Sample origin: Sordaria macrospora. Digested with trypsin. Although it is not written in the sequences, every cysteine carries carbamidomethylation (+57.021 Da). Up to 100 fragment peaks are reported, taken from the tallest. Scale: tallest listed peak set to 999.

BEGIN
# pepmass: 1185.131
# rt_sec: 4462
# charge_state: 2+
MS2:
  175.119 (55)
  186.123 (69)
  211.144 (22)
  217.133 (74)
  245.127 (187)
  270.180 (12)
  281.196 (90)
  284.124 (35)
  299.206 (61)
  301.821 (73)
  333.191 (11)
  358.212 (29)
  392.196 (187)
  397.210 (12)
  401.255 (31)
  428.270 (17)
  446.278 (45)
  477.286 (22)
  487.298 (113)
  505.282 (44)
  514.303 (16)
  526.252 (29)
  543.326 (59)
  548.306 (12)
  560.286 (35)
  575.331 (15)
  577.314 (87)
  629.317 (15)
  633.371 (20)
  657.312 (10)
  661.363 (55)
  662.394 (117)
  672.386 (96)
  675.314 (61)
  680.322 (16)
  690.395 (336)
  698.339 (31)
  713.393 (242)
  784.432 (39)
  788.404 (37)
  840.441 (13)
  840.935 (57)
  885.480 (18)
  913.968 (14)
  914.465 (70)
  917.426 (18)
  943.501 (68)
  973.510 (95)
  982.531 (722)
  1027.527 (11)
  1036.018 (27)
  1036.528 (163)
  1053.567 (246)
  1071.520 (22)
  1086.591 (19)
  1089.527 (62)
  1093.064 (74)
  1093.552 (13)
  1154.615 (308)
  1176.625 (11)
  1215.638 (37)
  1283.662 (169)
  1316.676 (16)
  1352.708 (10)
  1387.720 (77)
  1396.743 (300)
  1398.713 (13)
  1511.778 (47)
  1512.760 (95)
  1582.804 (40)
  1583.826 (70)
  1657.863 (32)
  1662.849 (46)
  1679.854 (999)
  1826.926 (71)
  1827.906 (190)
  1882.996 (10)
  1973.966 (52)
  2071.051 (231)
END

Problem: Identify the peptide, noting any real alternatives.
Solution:
  GKLPFFPADLETAPTAPEGAALR (0.99)

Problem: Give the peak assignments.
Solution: {"175.119": "y1+", "487.298": "y5+", "713.393": "y7+", "784.432": "y8+", "885.480": "y9+", "982.531": "y10+", "1053.567": "y11+", "1154.615": "y12+", "1283.662": "y13+", "1396.743": "y14+", "1511.778": "y15+", "1582.804": "y16+", "1679.854": "y17+", "840.441": "y17++", "1826.926": "y18+", "913.968": "y18++", "1973.966": "y19+", "2071.051": "y20+", "1036.018": "y20++", "186.123": "b2+", "299.206": "b3+", "543.326": "b5+", "690.395": "b6+", "973.510": "b9+", "1086.591": "b10+", "1215.638": "b11+", "1316.676": "b12+", "1387.720": "b13+", "1036.528": "y11-NH3+", "1662.849": "y17-NH3+", "1027.527": "y20-NH3++", "281.196": "b3-H2O+", "672.386": "b6-H2O+", "1176.625": "p-NH3++", "211.144": "LP internal", "217.133": "PF-CO internal", "245.127": "PF internal", "284.124": "PAD internal", "358.212": "LPF internal", "392.196": "PFF internal", "397.210": "PADL internal", "505.282": "LPFF internal", "526.252": "PADLE internal", "560.286": "PFFPA internal", "675.314": "PFFPAD internal"}

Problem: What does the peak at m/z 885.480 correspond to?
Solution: The m/z 885.480 peak is y9+, meaning the last 9 residues (TAPEGAALR), charge 1+.

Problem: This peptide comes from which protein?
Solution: Benzoylformate decarboxylase (SMACR_03129, A0A8S8ZZ54), residues 53 to 75.